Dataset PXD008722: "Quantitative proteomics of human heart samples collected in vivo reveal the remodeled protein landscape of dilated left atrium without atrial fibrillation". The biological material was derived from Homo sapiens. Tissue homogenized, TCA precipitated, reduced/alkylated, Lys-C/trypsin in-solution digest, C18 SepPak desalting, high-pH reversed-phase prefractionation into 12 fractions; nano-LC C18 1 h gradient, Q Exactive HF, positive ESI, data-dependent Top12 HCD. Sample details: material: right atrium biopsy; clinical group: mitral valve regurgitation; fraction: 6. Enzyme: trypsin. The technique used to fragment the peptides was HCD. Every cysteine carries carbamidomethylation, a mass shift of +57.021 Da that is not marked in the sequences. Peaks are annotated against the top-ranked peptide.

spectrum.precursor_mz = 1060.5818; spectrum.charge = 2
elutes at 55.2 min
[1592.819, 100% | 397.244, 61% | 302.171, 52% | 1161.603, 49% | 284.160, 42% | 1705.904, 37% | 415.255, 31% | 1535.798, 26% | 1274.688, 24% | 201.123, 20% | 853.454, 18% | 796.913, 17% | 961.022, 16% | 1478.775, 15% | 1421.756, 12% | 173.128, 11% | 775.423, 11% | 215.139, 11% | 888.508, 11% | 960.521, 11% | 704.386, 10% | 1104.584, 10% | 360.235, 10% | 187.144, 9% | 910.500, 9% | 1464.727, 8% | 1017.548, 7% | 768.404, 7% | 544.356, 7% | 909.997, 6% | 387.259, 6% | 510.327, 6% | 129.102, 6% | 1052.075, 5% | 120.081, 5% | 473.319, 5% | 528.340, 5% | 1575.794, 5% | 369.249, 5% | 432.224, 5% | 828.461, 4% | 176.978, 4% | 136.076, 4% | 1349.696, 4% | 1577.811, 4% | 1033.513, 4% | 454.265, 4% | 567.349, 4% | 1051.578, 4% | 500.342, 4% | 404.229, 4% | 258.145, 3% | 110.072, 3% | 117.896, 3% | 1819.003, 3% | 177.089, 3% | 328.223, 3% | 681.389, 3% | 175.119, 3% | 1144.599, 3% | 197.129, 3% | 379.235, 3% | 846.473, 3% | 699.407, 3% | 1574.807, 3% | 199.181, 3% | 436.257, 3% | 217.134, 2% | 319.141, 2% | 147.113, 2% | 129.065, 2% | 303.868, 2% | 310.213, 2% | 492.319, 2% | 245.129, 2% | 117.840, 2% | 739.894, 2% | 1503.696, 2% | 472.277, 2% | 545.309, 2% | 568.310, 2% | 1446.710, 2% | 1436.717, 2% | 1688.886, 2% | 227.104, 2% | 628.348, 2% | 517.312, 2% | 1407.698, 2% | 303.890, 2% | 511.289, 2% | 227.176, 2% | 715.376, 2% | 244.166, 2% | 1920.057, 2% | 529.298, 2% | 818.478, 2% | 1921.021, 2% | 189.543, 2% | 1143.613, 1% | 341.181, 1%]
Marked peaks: 120.081 -> Imm-F, 129.102 -> y1-18, 147.113 -> y1, 173.128 -> a2, 187.144 -> int(IT-28), 197.129 -> int(IT-18), 199.181 -> int(II-28), 201.123 -> b2, 215.139 -> int(IT), 227.176 -> int(II), 258.145 -> int(LGS), 284.160 -> b3-18, 302.171 -> b3, 310.213 -> int(ITI-18), 319.141 -> int(GGGF), 328.223 -> int(ITI), 360.235 -> y3, 387.259 -> a4, 397.244 -> b4-18, 415.255 -> b4, 473.319 -> y4, 500.342 -> a5, 510.327 -> b5-18, 528.340 -> b5, 544.356 -> y5, 567.349 -> b6-18, 681.389 -> b8-18, 699.407 -> b8, 704.386 -> y6, 739.894 -> y14(2+), 768.404 -> y15(2+), 775.423 -> y7, 796.913 -> y16(2+), 818.478 -> a9, 828.461 -> b9-18, 846.473 -> b9, 853.454 -> y17(2+), 888.508 -> y8, 909.997 -> y18(2+), 910.500 -> y18(2+) 13C, 960.521 -> y19(2+), 961.022 -> y19(2+) 13C, 1017.548 -> y9, 1051.578 -> precursor-18(2+), 1052.075 -> precursor-17(2+), 1104.584 -> y10, 1161.603 -> y11, 1274.688 -> y12, 1421.756 -> y13, 1478.775 -> y14, 1535.798 -> y15, 1574.807 -> y16-18, 1575.794 -> y16-17, 1592.819 -> y16, 1688.886 -> y17-17, 1705.904 -> y17, 1819.003 -> y18
Likeliest peptide: SITIIGGGFLGSELACALGRK
How sure: 99%
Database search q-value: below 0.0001
From protein: Apoptosis-inducing factor 1, mitochondrial (AIFM1, O95831)
Organism: Homo sapiens
Stretches of unproven order: S1-I2, G19-R20